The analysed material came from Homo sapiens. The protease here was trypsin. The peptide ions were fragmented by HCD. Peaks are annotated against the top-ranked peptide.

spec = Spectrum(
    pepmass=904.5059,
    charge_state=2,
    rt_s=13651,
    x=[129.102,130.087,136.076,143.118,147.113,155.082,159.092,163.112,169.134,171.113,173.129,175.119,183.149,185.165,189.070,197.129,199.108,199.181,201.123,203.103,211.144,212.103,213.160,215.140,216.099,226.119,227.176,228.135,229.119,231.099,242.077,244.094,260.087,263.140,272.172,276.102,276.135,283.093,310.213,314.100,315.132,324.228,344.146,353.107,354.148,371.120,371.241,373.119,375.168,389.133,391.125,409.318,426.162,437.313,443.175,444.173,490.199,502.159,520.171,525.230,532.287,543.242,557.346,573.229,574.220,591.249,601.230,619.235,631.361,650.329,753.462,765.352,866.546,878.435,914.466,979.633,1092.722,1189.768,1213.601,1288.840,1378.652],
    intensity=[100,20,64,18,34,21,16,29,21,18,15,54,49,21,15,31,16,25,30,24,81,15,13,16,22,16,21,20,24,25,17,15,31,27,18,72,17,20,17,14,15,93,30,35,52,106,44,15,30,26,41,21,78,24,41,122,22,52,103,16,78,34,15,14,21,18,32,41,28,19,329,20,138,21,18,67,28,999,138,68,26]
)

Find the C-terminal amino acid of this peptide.
Arginine, R.

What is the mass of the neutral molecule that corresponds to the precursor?
Subtract 1.00728 from the m/z and multiply the result by 2: 1806.997 Da.

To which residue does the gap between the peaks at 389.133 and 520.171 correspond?
Gap: 131.038 | Match: methionine (M) | Residue mass: 131.040

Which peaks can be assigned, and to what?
{"169.134": "internal VP-CO", "175.119": "y1", "183.149": "internal PL-CO", "189.070": "internal GM", "197.129": "internal VP", "199.181": "internal LI-CO", "211.144": "internal PL", "227.176": "internal LI", "242.077": "internal DSG-H2O", "260.087": "internal DSG", "276.102": "internal SGM", "310.213": "internal VPL", "314.100": "b3-H2O", "324.228": "internal PLI", "371.120": "b4-H2O", "371.241": "y3", "375.168": "internal SGMV", "389.133": "b4", "437.313": "internal PLII", "502.159": "b5-H2O", "520.171": "b5", "557.346": "y5", "591.249": "a6", "601.230": "b6-H2O", "619.235": "b6", "753.462": "y7", "866.546": "y8", "979.633": "y9", "1092.722": "y10", "1189.768": "y11", "1288.840": "y12"}

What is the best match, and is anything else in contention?
EDSGMVPLIIPVSVPVR - 0.99

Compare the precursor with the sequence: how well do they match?
The m/z should be 904.5030 in theory, so the error is +3.3 ppm.

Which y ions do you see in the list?
y1, y3, y5, y7, y8, y9, y10, y11 and y12.